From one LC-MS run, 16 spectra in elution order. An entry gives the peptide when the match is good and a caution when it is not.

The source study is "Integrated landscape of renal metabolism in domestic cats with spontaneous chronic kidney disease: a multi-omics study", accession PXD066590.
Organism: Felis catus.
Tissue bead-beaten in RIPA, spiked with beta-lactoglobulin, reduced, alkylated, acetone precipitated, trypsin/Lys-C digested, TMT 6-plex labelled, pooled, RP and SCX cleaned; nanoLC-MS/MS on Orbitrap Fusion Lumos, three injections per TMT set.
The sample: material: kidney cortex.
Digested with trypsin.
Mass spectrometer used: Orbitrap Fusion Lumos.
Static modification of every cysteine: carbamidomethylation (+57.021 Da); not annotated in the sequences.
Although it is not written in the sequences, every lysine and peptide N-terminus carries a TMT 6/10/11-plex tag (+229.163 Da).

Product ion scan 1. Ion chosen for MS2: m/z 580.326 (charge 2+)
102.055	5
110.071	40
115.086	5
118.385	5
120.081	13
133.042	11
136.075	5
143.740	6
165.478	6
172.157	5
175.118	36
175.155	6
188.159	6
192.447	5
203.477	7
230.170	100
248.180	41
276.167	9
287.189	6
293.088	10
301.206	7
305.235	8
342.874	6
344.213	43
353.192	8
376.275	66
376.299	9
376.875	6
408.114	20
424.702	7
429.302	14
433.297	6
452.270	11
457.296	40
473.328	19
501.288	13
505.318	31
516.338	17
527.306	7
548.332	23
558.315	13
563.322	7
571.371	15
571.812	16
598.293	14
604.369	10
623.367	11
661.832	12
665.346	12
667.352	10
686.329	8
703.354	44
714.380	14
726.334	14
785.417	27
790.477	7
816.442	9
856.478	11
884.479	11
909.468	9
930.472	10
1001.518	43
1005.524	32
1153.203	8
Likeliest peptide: NIPCAVTR
Confidence: 99%
Modified residues: only the fixed ones | Bonds covered: 6 of 7 | Protein: Complement component C6 (C6, A0ABI7YTL9) | Organism: Felis catus
Marked peaks: 175.118 -> y1, 276.167 -> y2, 703.354 -> y6, 816.442 -> y7, 344.213 -> b1, 457.296 -> b2, 714.380 -> b4, 785.417 -> b5, 884.479 -> b6, 686.329 -> y6-NH3, 429.302 -> a2, 571.812 -> p-NH3++, 133.042 -> imm. C(cam), 230.170 -> whole tag

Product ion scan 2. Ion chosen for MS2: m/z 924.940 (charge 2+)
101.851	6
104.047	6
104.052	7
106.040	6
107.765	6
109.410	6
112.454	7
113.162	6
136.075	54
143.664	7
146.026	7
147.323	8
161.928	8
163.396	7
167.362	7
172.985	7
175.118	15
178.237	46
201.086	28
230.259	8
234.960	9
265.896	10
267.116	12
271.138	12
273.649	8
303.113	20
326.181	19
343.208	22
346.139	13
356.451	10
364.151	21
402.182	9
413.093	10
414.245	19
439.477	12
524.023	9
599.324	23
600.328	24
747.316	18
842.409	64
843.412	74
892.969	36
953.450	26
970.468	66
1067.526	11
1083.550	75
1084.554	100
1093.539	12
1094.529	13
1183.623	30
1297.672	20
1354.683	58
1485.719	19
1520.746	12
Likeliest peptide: unidentified

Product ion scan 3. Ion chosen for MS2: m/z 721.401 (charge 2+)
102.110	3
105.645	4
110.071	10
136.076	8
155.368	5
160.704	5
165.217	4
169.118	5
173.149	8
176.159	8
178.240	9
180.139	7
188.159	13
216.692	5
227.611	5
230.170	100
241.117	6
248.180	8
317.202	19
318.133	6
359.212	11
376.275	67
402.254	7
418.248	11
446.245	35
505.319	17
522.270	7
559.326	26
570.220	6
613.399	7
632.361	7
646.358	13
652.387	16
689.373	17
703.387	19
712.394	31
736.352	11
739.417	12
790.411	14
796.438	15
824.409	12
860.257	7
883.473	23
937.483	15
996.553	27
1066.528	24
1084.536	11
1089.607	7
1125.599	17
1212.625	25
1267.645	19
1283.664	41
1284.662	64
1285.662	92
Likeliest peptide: SELSGSFEK
Confidence: 99%
Modified residues: only the fixed ones | Bonds covered: 8 of 8 | Protein: Annexin (ANXA13, A0ABI7YC11) | Organism: Felis catus
Marked peaks: 376.275 -> y1, 505.319 -> y2, 652.387 -> y3, 739.417 -> y4, 796.438 -> y5, 883.473 -> y6, 996.553 -> y7, 1125.599 -> y8, 317.202 -> b1, 446.245 -> b2, 559.326 -> b3, 646.358 -> b4, 703.387 -> b5, 790.411 -> b6, 937.483 -> b7, 1066.528 -> b8, 418.248 -> a2, 712.394 -> p-H2O++, 230.170 -> whole tag

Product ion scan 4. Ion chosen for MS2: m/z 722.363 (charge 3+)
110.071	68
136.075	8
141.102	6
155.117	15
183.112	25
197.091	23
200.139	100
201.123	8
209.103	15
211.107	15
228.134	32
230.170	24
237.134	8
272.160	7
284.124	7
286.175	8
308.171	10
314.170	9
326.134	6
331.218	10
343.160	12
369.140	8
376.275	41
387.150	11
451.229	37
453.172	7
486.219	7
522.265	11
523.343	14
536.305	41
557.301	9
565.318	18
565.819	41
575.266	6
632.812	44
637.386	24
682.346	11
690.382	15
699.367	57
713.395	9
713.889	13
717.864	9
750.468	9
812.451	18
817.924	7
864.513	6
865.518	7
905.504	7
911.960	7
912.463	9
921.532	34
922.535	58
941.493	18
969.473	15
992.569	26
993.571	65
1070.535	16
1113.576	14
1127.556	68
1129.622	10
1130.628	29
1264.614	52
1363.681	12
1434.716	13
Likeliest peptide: no peptide assigned

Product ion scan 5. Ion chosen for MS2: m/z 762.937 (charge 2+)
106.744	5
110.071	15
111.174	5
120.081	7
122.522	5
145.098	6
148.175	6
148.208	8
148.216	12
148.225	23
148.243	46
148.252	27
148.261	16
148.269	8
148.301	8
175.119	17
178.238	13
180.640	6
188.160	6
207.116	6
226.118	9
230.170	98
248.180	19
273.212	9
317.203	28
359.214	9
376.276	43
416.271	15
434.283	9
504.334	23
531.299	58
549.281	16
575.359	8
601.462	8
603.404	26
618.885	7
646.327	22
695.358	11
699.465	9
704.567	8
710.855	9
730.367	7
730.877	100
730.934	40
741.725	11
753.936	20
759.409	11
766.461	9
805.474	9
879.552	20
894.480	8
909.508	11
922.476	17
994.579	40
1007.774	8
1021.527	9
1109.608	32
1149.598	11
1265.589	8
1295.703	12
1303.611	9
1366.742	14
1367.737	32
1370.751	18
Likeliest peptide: unidentified

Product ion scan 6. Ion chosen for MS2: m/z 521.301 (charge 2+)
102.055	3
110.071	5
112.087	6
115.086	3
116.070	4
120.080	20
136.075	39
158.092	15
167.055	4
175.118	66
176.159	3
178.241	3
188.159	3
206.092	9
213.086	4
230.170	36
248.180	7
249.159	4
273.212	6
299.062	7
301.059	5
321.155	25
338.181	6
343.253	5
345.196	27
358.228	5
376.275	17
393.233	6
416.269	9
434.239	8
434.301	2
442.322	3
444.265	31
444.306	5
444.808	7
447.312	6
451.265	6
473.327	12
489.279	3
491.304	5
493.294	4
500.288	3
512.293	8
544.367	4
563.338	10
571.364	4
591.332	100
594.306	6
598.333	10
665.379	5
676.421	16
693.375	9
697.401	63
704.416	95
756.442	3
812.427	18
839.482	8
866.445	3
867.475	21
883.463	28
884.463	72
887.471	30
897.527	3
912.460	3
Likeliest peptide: none found

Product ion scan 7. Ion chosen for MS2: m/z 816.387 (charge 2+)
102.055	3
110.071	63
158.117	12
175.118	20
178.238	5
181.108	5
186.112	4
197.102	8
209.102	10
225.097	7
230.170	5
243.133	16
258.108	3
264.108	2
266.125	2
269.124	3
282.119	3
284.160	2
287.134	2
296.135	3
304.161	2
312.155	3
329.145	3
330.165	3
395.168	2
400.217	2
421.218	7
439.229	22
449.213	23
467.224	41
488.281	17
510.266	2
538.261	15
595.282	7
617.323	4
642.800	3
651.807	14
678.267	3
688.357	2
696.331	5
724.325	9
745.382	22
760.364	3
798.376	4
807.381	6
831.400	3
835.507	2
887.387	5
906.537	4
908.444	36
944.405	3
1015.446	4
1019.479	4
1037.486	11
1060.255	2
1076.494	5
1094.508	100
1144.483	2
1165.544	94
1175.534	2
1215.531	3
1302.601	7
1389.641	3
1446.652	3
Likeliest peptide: not identified

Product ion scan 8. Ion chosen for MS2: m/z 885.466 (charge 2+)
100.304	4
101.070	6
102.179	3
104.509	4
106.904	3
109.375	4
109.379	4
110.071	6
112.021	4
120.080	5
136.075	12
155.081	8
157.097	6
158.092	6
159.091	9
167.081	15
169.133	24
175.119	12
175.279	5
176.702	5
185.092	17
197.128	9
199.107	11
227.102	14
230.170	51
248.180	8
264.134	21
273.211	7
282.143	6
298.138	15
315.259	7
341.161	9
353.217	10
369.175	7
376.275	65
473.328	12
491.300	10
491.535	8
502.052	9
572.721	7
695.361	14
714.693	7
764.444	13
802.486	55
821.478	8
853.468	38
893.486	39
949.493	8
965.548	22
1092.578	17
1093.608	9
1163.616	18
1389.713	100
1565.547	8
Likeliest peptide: unknown

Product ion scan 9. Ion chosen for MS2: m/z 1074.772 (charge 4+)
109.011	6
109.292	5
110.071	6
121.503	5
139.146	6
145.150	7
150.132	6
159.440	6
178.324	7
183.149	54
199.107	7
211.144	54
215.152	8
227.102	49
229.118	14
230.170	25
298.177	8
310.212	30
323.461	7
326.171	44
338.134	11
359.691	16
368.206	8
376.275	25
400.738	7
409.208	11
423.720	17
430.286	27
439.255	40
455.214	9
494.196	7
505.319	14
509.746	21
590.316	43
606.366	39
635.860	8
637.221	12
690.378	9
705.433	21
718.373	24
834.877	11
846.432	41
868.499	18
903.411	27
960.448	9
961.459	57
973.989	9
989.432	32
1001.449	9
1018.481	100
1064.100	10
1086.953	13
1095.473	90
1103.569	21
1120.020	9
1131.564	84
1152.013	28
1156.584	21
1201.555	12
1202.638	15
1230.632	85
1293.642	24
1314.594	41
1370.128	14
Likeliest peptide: not identified

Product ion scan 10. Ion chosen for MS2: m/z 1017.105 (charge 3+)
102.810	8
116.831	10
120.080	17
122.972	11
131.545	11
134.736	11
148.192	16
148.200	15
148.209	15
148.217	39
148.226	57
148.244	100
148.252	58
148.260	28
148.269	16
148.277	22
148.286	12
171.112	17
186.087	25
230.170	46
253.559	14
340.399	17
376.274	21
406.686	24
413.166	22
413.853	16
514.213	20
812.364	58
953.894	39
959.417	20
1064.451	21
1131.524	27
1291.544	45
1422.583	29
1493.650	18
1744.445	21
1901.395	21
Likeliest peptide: no confident match

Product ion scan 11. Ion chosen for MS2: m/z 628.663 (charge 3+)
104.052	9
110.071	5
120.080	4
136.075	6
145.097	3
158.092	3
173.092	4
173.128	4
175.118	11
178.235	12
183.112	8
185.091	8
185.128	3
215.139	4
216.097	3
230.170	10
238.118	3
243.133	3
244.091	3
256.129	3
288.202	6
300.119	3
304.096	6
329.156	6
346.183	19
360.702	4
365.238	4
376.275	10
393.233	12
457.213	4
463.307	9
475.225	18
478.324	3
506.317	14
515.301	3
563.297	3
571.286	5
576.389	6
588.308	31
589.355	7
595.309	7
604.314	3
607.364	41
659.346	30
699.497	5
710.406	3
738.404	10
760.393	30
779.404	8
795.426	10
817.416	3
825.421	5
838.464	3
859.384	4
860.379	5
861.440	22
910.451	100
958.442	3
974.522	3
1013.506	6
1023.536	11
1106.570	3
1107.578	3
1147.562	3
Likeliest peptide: YLTMGDLTTALEGNR
Confidence: 99%
Modified residues: only the fixed ones | Bonds covered: 13 of 14 | Protein: Branched-chain-amino-acid aminotransferase (BCAT1, A0ABI7XPE7) | Organism: Felis catus
Marked peaks: 175.118 -> y1, 346.183 -> y3, 475.225 -> y4, 238.118 -> y4++, 588.308 -> y5, 659.346 -> y6, 760.393 -> y7, 861.440 -> y8, 974.522 -> y9, 393.233 -> b1, 506.317 -> b2, 607.364 -> b3, 738.404 -> b4, 795.426 -> b5, 910.451 -> b6, 1023.536 -> b7, 158.092 -> y1-NH3, 329.156 -> y3-NH3, 457.213 -> y4-H2O, 571.286 -> y5-NH3, 589.355 -> b3-H2O, 1106.570 -> b8-H2O, 365.238 -> a1, 478.324 -> a2, 710.406 -> a4, 145.097 -> internal TA-CO, 173.092 -> internal TA, 185.128 -> internal AL, 215.139 -> internal LT, 243.133 -> internal LE, 304.096 -> internal MGD, 104.052 -> imm. M, 136.075 -> imm. Y, 230.170 -> whole tag, 1107.578 -> b8-H2O M+1

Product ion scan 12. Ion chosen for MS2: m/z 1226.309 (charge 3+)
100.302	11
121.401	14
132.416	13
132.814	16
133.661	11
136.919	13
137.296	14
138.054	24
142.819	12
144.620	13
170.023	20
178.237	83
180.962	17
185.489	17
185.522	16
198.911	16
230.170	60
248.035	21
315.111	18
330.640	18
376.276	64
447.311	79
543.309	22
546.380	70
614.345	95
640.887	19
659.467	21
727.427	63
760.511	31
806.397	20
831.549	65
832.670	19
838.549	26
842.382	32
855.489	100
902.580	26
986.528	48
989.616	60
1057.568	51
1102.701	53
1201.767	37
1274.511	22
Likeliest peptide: no peptide assigned

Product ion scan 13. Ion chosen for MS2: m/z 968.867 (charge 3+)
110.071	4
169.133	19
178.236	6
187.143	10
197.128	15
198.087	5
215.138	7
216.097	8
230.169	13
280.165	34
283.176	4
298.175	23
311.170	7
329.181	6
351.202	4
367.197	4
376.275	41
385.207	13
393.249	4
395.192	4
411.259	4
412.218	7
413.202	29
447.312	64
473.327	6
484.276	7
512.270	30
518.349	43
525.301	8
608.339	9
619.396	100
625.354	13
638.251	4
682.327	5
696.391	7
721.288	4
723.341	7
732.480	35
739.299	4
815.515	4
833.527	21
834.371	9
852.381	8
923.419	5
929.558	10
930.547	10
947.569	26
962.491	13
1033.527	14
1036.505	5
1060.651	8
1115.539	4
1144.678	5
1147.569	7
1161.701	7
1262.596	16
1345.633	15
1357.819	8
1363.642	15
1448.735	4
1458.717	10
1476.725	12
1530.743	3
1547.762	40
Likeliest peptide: no confident match

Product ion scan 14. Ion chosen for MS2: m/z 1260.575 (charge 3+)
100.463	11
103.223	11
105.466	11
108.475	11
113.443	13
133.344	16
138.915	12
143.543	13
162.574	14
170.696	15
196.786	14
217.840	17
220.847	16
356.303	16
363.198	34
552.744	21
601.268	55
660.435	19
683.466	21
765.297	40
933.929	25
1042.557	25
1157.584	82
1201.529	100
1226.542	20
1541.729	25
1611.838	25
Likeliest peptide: EYPNGADFPHPSDPCRQCRCLSGSVQCLSR
Confidence: 60%
Alternative assignments: LGLGIDEDDPTADDSSAAVTEEM(ox)PPLEGDDDTSR selected as M+1 (confidence 15%)
More than one sequence is compatible with the scan.
Marked peaks (best match): 933.929 -> y15++, 1541.729 -> b12

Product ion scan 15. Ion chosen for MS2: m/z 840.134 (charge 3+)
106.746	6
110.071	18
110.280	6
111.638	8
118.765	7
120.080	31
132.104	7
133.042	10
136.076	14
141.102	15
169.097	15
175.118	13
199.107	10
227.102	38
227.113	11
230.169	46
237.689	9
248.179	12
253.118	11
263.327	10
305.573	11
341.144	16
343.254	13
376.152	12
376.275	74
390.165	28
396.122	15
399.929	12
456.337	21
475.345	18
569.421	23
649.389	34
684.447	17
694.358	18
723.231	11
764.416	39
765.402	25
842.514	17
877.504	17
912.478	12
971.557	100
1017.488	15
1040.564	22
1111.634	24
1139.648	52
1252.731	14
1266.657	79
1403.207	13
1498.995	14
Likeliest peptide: not identified

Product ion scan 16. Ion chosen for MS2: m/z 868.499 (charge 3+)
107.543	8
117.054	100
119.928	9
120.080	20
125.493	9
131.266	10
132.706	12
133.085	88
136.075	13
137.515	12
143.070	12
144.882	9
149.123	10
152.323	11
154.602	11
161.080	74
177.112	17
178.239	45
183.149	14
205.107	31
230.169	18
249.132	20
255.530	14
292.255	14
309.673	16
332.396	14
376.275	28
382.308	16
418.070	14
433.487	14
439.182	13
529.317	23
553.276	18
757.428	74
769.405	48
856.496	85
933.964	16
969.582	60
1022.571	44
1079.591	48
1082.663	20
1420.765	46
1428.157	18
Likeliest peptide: ALDLDVLLTPMLGPALNLNAPGR
Confidence: 90%
Modified residues: only the fixed ones | Bonds covered: 8 of 22 | Protein: fatty acid amide hydrolase (FAAH, A0ABI8A8D0) | Organism: Felis catus
Marked peaks: 1022.571 -> y10, 1079.591 -> y11, 1420.765 -> y14, 529.317 -> b3, 757.428 -> b5, 856.496 -> b6, 969.582 -> b7, 1082.663 -> b8, 230.169 -> whole tag